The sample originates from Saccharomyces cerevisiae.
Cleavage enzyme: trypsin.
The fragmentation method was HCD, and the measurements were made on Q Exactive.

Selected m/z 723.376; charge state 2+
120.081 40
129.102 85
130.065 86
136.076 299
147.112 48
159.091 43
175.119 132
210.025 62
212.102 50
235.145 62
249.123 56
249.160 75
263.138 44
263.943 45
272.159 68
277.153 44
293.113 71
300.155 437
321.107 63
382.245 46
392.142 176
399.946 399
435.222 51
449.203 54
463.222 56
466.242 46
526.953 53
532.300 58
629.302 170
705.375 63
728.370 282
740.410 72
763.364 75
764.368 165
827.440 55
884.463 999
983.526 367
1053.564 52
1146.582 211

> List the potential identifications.
ADIYVGVVYYQR, secure

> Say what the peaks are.
- y1 +R, 175.119
- y3 +YQ, 466.242
- y4 +Y, 629.302
- y5 +V, 728.370
- y6 +V, 827.440
- y7 +G, 884.463
- y8 +V, 983.526
- y9 +Y, 1146.582
- b3 +ADI, 300.155
- b4 +Y, 463.222
- a3, 272.159
- a4, 435.222
- int YV-28, 235.145
- int IY-28, 249.160
- int YV, 263.138
- int IY, 277.153
- imm(Y), 136.076

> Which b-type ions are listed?
b3 and b4.